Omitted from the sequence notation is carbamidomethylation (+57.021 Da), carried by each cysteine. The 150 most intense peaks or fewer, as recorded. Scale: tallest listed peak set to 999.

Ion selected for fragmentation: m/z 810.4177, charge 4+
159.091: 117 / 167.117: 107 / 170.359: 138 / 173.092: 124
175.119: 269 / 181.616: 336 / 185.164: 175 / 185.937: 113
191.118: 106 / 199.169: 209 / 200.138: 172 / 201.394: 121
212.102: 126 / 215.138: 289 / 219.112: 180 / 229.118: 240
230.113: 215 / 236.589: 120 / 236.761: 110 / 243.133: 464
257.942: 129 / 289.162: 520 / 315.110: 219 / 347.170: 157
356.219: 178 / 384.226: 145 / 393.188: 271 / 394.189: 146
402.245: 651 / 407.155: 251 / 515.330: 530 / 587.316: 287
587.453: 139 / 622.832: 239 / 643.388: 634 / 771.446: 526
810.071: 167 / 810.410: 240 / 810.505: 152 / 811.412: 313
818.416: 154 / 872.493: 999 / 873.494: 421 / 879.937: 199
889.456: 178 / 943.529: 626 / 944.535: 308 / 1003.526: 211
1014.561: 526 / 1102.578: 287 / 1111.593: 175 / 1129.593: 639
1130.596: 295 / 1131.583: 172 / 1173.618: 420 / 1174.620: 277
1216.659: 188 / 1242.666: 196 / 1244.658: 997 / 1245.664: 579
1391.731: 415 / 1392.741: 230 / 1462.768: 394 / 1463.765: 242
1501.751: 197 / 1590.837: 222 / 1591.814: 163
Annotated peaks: 175.119 y1 +R, 289.162 y2 +N, 402.245 y3 +L, 515.330 y4 +L, 643.388 y5 +Q, 771.446 y6 +Q, 872.493 y7 +T, 943.529 y8 +A, 1014.561 y9 +A, 1129.593 y10 +D, 1242.666 y11 +L, 1501.751 y14 +GSD, 243.133 b2 +LE, 356.219 b3 +L, 1003.526 b8, 1102.578 b9 +V, 1173.618 b10 +A, 587.316 b10²⁺, 1244.658 b11 +A, 622.832 b11²⁺, 1391.731 b12 +F, 1462.768 b13 +A, 1590.837 b14 +Q, 1111.593 y10-H2O, 879.937 y16-H2O²⁺, 889.456 b16-NH3²⁺, 215.138 a2, 1216.659 a11, 173.092 internal AT, 191.118 internal AF-CO, 212.102 internal TQ-H2O, 219.112 internal AF, 229.118 internal EV, 230.113 internal TQ, 347.170 internal FAQ, 407.155 internal FGSD, 873.494 y7 isotope, 944.535 y8 isotope, 1130.596 y10 isotope, 1174.620 b10 isotope, 1245.664 b11 isotope, 1392.741 b12 isotope, 1463.765 b13 isotope
Proposed peptide: LELAQYREVAAFAQFGSDLDAATQQLLNR - secure
Modifications: none | Monoisotopic mass: 3237.6418 Da | Precursor error: -0.0 ppm | Bond coverage: 21 of 28 | Species: Drosophila melanogaster | Precursor neutral mass: 3237.642 Da | Residues the ladder does not order: L1-E2, A4-E8, G16-D18

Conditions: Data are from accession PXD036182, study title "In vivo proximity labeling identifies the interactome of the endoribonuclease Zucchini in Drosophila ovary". Organism of origin: Drosophila melanogaster. Sample details: material: ovary; extract: streptavidin-enriched biotinylated peptides. For digestion, trypsin was used. Data were collected with HCD fragmentation on Orbitrap Eclipse.